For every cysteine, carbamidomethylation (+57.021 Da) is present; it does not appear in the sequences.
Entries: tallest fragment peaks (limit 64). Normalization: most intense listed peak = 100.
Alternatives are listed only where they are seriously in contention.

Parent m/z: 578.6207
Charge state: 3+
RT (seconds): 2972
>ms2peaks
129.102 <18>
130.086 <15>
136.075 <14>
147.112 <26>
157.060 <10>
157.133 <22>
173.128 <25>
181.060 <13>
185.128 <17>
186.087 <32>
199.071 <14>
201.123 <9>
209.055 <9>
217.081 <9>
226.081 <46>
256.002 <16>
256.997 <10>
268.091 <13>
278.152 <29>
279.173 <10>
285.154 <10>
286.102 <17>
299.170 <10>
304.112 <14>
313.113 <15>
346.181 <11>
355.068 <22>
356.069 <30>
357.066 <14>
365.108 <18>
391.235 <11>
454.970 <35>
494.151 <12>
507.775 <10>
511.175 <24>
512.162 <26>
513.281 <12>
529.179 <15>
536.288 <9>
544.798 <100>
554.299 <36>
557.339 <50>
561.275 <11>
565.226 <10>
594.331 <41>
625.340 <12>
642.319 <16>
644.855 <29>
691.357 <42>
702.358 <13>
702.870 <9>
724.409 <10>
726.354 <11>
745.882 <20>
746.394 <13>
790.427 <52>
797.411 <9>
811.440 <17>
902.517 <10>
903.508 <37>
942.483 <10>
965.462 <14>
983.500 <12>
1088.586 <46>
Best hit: ENSDTVGQIVHYIMK (prob. 99%)
PTMs: none
Elemental formula: C75H120N20O25S
Theoretical neutral mass: 1732.8454 Da
Matched intensity: 58%
Species: Homo sapiens
Precursor neutral mass: 1732.840 Da
Fragment matches: y1-H2O = 129.102, y1-NH3 = 130.086, immonium Y = 136.075, y1 = 147.112, TV-CO internal = 173.128, GQ internal = 186.087, DT-H2O internal = 199.071, TV internal = 201.123, DT internal = 217.081, b2-H2O = 226.081, y2 = 278.152, VGQ internal = 285.154, SDT-H2O internal = 286.102, GQI internal = 299.170, SDT internal = 304.112, b3-H2O = 313.113, y5^2+ = 346.181, y3 = 391.235, y8-NH3^2+ = 507.775, IVHY internal = 513.281, y9-NH3^2+ = 536.288, y9^2+ = 544.798, y4 = 554.299, y10^2+ = 594.331, y11^2+ = 644.855, y5 = 691.357, y13^2+ = 745.882, y6 = 790.427, y7 = 903.508, y9 = 1088.586

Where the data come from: This sample is of Homo sapiens origin. The spectra were recorded with HCD fragmentation.